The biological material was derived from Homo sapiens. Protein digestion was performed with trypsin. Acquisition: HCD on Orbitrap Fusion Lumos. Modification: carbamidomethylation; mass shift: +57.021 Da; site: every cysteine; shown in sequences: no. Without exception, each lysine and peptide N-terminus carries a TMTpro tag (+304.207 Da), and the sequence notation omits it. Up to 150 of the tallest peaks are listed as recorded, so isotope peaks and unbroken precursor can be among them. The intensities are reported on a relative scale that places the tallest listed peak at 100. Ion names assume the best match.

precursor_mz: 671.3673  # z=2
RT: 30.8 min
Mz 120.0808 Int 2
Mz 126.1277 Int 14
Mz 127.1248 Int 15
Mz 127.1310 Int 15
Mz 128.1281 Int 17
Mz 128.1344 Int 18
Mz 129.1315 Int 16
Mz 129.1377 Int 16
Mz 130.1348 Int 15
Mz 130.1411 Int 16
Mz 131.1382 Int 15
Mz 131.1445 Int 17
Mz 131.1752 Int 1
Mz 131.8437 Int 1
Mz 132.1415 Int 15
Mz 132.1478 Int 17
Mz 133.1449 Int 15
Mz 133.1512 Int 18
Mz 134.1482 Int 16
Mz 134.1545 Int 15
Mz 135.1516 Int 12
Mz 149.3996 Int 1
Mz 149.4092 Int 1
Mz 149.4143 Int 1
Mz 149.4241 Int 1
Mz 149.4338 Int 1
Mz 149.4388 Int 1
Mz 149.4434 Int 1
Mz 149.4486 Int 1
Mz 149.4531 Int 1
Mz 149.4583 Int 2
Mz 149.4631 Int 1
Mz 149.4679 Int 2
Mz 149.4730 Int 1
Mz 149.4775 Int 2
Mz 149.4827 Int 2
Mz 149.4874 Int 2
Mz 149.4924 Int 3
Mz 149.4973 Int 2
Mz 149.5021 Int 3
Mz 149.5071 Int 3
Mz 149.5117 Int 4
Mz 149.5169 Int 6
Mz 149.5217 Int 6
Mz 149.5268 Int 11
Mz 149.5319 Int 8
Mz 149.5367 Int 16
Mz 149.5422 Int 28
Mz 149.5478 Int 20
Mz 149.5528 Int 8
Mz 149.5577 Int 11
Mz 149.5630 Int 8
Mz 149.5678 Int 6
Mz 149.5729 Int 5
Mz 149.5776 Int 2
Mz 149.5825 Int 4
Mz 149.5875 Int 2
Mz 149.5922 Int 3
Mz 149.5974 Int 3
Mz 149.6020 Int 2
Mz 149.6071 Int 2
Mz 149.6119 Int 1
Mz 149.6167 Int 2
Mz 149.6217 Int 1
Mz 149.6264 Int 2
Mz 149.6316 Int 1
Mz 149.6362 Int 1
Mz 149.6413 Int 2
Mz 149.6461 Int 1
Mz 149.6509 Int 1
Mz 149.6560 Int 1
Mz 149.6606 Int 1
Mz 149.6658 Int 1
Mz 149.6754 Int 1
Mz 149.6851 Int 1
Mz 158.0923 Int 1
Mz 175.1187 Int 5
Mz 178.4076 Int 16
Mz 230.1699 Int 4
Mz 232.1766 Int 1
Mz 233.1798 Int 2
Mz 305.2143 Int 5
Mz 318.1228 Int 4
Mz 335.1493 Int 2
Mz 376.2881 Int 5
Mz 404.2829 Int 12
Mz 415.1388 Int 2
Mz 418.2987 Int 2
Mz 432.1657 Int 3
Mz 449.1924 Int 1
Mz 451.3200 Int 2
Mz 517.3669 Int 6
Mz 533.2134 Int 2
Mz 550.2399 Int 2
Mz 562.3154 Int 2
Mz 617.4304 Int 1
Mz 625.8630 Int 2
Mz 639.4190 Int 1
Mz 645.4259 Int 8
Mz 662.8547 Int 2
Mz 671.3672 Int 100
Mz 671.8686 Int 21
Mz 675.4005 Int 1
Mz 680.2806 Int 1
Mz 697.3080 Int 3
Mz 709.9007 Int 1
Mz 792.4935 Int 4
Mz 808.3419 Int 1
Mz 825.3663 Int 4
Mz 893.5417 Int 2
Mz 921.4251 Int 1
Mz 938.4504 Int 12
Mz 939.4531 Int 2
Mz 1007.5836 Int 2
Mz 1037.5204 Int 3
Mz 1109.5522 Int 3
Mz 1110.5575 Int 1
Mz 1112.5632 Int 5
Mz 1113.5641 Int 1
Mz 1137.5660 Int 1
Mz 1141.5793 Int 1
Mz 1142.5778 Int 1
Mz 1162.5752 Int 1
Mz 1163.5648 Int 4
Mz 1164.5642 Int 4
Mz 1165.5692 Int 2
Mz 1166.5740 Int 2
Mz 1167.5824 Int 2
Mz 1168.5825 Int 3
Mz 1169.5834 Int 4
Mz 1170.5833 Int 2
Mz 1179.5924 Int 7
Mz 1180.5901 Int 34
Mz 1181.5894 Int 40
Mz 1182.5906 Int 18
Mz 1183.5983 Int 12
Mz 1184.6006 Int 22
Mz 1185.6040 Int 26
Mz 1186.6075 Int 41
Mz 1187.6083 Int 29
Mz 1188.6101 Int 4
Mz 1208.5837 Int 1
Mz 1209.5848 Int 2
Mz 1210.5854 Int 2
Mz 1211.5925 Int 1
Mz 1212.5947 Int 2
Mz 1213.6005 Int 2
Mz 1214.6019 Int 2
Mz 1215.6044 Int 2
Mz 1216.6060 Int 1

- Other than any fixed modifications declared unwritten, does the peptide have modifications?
  Nope.

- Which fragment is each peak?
  671.3672 = precursor++, 671.8686 = precursor++ iso1, 128.1344 = reporter, 133.1512 = reporter, 132.1478 = reporter, 128.1281 = reporter, 131.1445 = reporter, 129.1315 = reporter, 134.1482 = reporter, 130.1411 = reporter, 129.1377 = reporter, 130.1348 = reporter, 133.1449 = reporter, 131.1382 = reporter, 132.1415 = reporter, 127.1310 = reporter, 134.1545 = reporter, 127.1248 = reporter, 126.1277 = reporter, 404.2829 = b1, 938.4504 = y7, 135.1516 = reporter, 645.4259 = b3, 517.3669 = b2, 376.2881 = a1, 305.2143 = cleaved tag, 175.1187 = y1, 825.3663 = y6, 318.1228 = y2-NH3, 792.4935 = b4, 432.1657 = y3-NH3, 697.3080 = y5, 893.5417 = b5, 120.0808 = imm(F), 939.4531 = y7 iso1, 662.8547 = precursor-NH3++, 335.1493 = y2, 550.2399 = y4, 1007.5836 = b6, 533.2134 = y4-NH3, 808.3419 = y6-NH3, 158.0923 = y1-NH3, 449.1924 = y3, 617.4304 = a3, 680.2806 = y5-NH3, 921.4251 = y7-NH3

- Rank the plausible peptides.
  VLQFTNCR
Conf.: almost certain, 99%
Other possibilities: -

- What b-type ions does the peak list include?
  b1, b2, b3, b4, b5 and b6.

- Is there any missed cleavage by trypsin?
  No.